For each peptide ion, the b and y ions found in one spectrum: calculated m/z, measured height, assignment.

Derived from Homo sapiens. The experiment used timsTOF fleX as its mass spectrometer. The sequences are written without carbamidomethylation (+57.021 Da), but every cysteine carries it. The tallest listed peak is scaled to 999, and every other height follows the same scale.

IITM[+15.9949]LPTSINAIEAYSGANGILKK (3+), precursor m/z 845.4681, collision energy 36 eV
pico 475.258 intens. 733 <b4>
pico 588.343 intens. 999 <b5>
pico 625.841 intens. 702 <y12^2>
pico 685.395 intens. 656 <b6>
pico 774.923 intens. 858 <y15^2>
pico 786.443 intens. 827 <b7>
pico 800.499 intens. 453 <y8>
pico 831.465 intens. 593 <y16^2>
pico 873.475 intens. 889 <b8>
pico 887.531 intens. 640 <y9>
pico 974.031 intens. 733 <y19^2>
pico 986.559 intens. 593 <b9>
pico 1030.573 intens. 843 <y20^2>
pico 1050.594 intens. 593 <y10>
pico 1104.091 intens. 968 <y21^2>
pico 1154.615 intens. 796 <y22^2>
pico 1250.674 intens. 343 <y12>

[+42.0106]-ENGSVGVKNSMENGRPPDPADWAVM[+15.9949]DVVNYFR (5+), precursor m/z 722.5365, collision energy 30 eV
pico 801.370 intens. 136 <b15^2>
pico 801.375 intens. 999 <y13^2>
pico 955.937 intens. 417 <b18^2>
pico 955.941 intens. 815 <y16^2>
pico 1004.467 intens. 689 <y17^2>

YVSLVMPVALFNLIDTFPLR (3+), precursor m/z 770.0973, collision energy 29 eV
pico 431.245 intens. 413 <y7^2>
pico 562.324 intens. 739 <b5>
pico 618.343 intens. 717 <y10^2>
pico 633.372 intens. 630 <y5>
pico 693.364 intens. 467 <b6>
pico 748.399 intens. 217 <y6>
pico 808.464 intens. 999 <y14^2>
pico 861.483 intens. 945 <y7>
pico 889.485 intens. 98 <b8>
pico 923.518 intens. 109 <y16^2>
pico 960.522 intens. 467 <b9>
pico 1023.576 intens. 630 <y18^2>
pico 1073.606 intens. 543 <b10>
pico 1088.610 intens. 434 <y9>

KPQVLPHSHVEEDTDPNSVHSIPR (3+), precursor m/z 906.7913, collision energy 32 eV
pico 472.288 intens. 762 <y4>
pico 503.775 intens. 912 <y9^2>
pico 611.812 intens. 737 <y11^2>
pico 748.878 intens. 387 <b13^2>
pico 800.478 intens. 125 <b7>
pico 847.903 intens. 612 <y15^2>
pico 856.916 intens. 999 <b15^2>
pico 909.490 intens. 112 <y8>
pico 1006.543 intens. 637 <y9>
pico 1028.478 intens. 649 <y18^2>
pico 1055.514 intens. 112 <b19^2>
pico 1124.043 intens. 512 <b20^2>
pico 1222.617 intens. 287 <y11>

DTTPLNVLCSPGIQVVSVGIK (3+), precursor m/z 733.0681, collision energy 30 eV
pico 317.218 intens. 336 <y3>
pico 415.182 intens. 233 <b4>
pico 415.261 intens. 310 <y8^2>
pico 416.287 intens. 461 <y4>
pico 471.803 intens. 297 <y9^2>
pico 503.319 intens. 383 <y5>
pico 528.266 intens. 276 <b5>
pico 548.840 intens. 999 <y11^2>
pico 592.356 intens. 551 <y12^2>
pico 602.387 intens. 650 <y6>
pico 642.309 intens. 353 <b6>
pico 672.371 intens. 250 <y13^2>
pico 701.456 intens. 370 <y7>
pico 728.913 intens. 693 <y14^2>
pico 741.378 intens. 676 <b7>
pico 778.447 intens. 431 <y15^2>
pico 829.514 intens. 754 <y8>
pico 835.469 intens. 228 <y16^2>
pico 854.462 intens. 220 <b8>
pico 940.537 intens. 568 <y18^2>
pico 942.598 intens. 271 <y9>
pico 991.061 intens. 271 <y19^2>
pico 999.620 intens. 327 <y10>
pico 1014.492 intens. 250 <b9>
pico 1041.585 intens. 181 <y20^2>
pico 1096.672 intens. 237 <y11>
pico 1101.525 intens. 116 <b10>
pico 1183.704 intens. 185 <y12>
pico 1255.599 intens. 245 <b12>
pico 1343.735 intens. 159 <y13>
pico 1368.683 intens. 95 <b13>